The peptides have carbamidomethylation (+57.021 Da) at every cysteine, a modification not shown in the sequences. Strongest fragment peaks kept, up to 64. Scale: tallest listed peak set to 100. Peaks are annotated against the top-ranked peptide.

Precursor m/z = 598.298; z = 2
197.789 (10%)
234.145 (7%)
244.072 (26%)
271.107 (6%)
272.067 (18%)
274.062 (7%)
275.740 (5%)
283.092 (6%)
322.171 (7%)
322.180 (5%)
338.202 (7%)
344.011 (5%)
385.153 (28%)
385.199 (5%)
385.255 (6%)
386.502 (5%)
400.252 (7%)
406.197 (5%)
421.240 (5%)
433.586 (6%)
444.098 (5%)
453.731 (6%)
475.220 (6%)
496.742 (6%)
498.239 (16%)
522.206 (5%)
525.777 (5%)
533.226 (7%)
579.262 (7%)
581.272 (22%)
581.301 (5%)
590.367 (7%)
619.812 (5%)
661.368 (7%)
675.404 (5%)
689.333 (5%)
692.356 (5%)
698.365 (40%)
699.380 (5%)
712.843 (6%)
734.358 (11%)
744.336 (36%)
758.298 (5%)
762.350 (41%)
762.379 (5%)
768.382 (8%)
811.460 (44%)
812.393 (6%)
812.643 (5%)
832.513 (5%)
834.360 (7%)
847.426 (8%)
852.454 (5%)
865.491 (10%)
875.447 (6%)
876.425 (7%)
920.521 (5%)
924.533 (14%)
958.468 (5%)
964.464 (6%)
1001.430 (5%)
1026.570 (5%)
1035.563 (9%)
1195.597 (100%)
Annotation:
234.145: y_2 +SK
698.365: y_6
811.460: y_7 +I
924.533: y_8 +L
1035.563: y_9 +E(-18.01)
272.067: b_2 +CE(-18.01)
385.153: b_3 +L
498.239: b_4 +I
762.350: b_6 +TY
875.447: b_7 +L
581.272: b_5-H2O
744.336: b_6-H2O
244.072: a_2
734.358: a_6
1195.597: precursor
Peptide: CE(-18.01)LITYLSSK, probability 90%
Theoretical neutral mass: 1194.5955 Da
Explained intensity: 59%
Cleavages seen: 7 of 9
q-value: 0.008
Protein match: Adenylate kinase 9 (Ak9, G3UYQ4)
Precursor neutral mass: 1194.581 Da

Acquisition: Organism of origin: Mus musculus. The study asks how loss of LRRC23, a protein needed to stabilise the sperm axoneme, changes the sperm proteome. Whole sperm from Lrrc23 wild-type and knockout mice were compared by label-free proteomics, one run per genotype. Sample conditions: material: sperm; genotype: wild type; extract: urea lysate, trypsin digest. Proteolysis was carried out with trypsin. Recorded on timsTOF Pro.